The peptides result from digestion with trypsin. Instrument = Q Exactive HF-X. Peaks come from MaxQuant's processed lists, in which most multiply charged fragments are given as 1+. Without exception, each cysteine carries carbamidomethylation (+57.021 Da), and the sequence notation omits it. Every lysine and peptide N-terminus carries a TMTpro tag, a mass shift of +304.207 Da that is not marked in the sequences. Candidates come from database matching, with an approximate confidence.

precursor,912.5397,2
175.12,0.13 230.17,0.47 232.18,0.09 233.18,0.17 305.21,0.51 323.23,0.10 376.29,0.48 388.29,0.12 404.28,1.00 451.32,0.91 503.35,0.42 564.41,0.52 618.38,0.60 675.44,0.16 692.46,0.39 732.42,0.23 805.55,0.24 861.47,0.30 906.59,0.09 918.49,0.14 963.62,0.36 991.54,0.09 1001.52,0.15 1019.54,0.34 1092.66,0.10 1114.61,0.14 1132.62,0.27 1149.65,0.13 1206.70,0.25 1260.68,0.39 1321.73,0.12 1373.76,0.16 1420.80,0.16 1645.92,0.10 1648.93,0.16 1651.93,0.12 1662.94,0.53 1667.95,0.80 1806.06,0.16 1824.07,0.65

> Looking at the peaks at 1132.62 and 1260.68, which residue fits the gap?
The gap comes to 128.06. The residue that fits is glutamine (Q), residue mass 128.06.

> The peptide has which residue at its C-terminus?
K, that is, lysine.

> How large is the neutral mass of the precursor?
In daltons, 1823.065, from (m/z − 1.00728) × 2.

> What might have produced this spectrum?
- VVDNEGTLQLK | very strong

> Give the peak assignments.
305.21	tag ion
376.29	a1
404.28	b1
451.32	y1
503.35	b2
564.41	y2
618.38	b3
675.44	y3-NH3
692.46	y3
732.42	b4
805.55	y4
861.47	b5
906.59	y5
918.49	b6
963.62	y6
991.54	a7
1001.52	b7-H2O
1019.54	b7
1092.66	y7
1114.61	b8-H2O
1132.62	b8
1206.70	y8
1260.68	b9
1321.73	y9
1373.76	b10
1420.80	y10
1824.07	precursor

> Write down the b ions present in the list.
b1, b2, b3, b4, b5, b6, b7, b8, b9 and b10.

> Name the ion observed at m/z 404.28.
The ion b1 gives the peak at m/z 404.28; it corresponds to the first residue (V), charge 1+.

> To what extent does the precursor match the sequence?
The calculated m/z is 912.5398, so the error is -0.1 ppm.

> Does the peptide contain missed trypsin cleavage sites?
The peptide contains none.